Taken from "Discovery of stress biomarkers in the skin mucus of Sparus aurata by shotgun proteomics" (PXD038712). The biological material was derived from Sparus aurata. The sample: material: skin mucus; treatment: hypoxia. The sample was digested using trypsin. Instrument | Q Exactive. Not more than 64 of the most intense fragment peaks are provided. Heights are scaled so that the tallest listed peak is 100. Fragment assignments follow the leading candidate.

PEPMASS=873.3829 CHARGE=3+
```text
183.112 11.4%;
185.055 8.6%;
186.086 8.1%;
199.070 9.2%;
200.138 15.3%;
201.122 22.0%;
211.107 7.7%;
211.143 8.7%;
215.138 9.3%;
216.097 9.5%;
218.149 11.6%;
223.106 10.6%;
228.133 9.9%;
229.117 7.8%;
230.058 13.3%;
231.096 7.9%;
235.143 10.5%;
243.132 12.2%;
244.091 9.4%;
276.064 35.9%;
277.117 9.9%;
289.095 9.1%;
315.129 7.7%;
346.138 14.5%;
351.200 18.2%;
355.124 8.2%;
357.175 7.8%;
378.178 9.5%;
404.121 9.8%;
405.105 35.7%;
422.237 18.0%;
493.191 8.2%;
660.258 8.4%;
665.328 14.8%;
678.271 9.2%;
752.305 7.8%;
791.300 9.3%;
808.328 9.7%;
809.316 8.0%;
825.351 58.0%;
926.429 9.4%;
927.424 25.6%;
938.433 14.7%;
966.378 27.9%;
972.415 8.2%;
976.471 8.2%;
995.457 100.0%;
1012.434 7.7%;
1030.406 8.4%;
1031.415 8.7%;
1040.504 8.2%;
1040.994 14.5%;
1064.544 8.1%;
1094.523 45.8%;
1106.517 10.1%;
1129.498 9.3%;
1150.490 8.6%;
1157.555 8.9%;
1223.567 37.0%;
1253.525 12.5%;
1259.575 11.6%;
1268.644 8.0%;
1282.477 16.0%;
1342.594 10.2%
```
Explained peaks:
ion	m/z
GQ internal	186.086
b2-H2O+	199.070
NI-CO internal	200.138
EV-CO internal	201.122
EV-H2O internal	211.107
IE-CO internal	215.138
EN-CO internal	216.097
NI internal	228.133
EV internal	229.117
TE internal	231.096
IE internal	243.132
EN internal	244.091
FE internal	277.117
EGQ internal	315.129
b3-H2O+	346.138
y3+	351.200
ENI internal	357.175
C(cam)NE internal	404.121
y4+	422.237
b4+	493.191
b6-H2O+	660.258
y6+	665.328
b6+	678.271
b7-H2O+	791.300
y7-NH3+	808.328
b7+	809.316
y7+	825.351
y8+	938.433
y9+	995.457
y10+	1094.523
y11+	1223.567
b11+	1282.477
Best candidate: ESFEGQMTEENIEVGIC(cam)NEAGFK (0.99)
Modifications: carbamidomethylation on C17; Calculated mass: 2617.1312 Da; Matched intensity: 58%; Cleavages seen: 12 of 22; Protein match: Proteasome subunit alpha type-2 (PSMA2, A0A671W6H0); Protein positions: 198-220; Protein's organism: Sparus aurata; Residues the ladder does not order: E1-E4, G5-Q6, T8-N11, N18-E19, G21-K23